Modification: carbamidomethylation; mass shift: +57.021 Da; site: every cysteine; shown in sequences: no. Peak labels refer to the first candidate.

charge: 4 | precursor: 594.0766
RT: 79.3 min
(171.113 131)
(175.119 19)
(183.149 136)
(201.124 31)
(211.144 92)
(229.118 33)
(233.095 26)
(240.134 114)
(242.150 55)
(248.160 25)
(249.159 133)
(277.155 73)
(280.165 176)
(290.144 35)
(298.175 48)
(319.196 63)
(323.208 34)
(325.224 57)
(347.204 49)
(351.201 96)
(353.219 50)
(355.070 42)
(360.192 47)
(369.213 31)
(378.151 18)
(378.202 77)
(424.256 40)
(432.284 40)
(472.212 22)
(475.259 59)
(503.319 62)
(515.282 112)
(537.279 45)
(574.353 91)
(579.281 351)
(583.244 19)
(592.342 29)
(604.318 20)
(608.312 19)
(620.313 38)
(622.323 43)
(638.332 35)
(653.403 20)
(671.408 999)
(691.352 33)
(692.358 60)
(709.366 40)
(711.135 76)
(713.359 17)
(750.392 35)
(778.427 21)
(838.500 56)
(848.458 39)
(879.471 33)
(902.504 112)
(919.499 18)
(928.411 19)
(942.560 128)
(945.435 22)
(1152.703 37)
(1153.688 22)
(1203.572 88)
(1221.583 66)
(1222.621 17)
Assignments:
m/z 248.16: y2
m/z 319.20: y3
m/z 432.28: y4
m/z 503.32: y5
m/z 574.35: y6
m/z 671.41: y7
m/z 942.56: y10
m/z 1152.70: y12
m/z 277.16: b2
m/z 378.20: b3
m/z 622.32: b5
m/z 750.39: b6
m/z 1221.58: b12
m/z 653.40: y7-H2O
m/z 838.50: y9-NH3
m/z 360.19: b3-H2O
m/z 604.32: b5-H2O
m/z 1203.57: b12-H2O
m/z 249.16: a2
m/z 183.15: PI-CO internal
m/z 201.12: IS internal
m/z 211.14: PI internal
m/z 233.10: TM internal
m/z 240.13: PAA internal
m/z 242.15: IQ internal
m/z 280.17: PIS-H2O internal
m/z 298.18: PIS internal
m/z 353.22: AIPA internal
m/z 369.21: APIS internal
m/z 424.26: PAAIA internal
ID: LYTMIQGGTANAPISAIPAAIATK
Probability: 99%
Alternatives: none
Mass error: -0.0 ppm; Protein: Probable glucan endo-1,3-beta-glucosidase eglC (SMACR_00971, A0A8S8ZLF7); Location: 64-87; Species: Sordaria macrospora; Measured neutral mass: 2372.277 Da

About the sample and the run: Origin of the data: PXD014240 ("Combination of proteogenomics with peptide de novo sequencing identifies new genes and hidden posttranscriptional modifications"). Organism: Sordaria macrospora. Recorded for this sample: strain: R19027 (wild type); genotype: wild type; genome: PRJNA391581; material: mycelium; time: 7 days; medium: BMM liquid medium; method: trypsin digestion, pH 8. Cleavage enzyme: trypsin.